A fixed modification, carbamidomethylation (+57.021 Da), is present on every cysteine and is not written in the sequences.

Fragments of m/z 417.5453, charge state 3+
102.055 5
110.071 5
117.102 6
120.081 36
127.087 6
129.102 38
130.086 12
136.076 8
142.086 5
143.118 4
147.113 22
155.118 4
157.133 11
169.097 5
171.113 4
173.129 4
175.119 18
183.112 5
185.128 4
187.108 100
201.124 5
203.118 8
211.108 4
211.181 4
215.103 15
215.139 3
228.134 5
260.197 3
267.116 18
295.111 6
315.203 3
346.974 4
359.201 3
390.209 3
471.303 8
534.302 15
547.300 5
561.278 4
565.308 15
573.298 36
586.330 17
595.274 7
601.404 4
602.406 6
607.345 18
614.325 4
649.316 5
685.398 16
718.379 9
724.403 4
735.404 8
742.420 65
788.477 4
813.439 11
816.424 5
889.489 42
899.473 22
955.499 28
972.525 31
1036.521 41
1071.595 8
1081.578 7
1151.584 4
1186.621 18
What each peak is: 147.113 is y1 +K | 315.203 is y3 +PA | 471.303 is y4 +R | 586.330 is y5 +D | 685.398 is y6 +V | 742.420 is y7 +G | 889.489 is y8 +F | 1036.521 is y9 +M[Oxidation] | 215.103 is b2 +DV | 129.102 is y1-H2O | 130.086 is y1-NH3 | 201.124 is y2-NH3 | 724.403 is y7-H2O | 972.525 is y9-CH4SO | 1071.595 is y10-CH4SO | 187.108 is a2 | 169.097 is internal-PA | 267.116 is internal-M[Oxidation]F-CO | 295.111 is internal-M[Oxidation]F | 120.081 is imm(F)
Rank 1: DVM[Oxidation]FGVDRPAK (99%)
Modifications: oxidation on M3
Formula: C54H87N15O17S
Monoisotopic mass: 1249.6125 Da
Precursor error: +1.2 ppm
Intensity explained: 57%
Backbone bonds with an ion: 8 of 10
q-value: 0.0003
Residues the ladder does not order: D1-V2, P9-A10

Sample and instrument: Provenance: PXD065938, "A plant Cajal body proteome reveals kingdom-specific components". The sample under study is from Nicotiana benthamiana. Sample details: material: leaf nuclear fractions and isolated Cajal bodies; extract: fluorescence-activated sorted nuclei and particles, crosslink reversed; method: label-free, Orbitrap Exploris 480, top20 HCD; pooled peak list. Digestion protease: trypsin. Charge deconvolution was applied to those fragments whose charge was readable.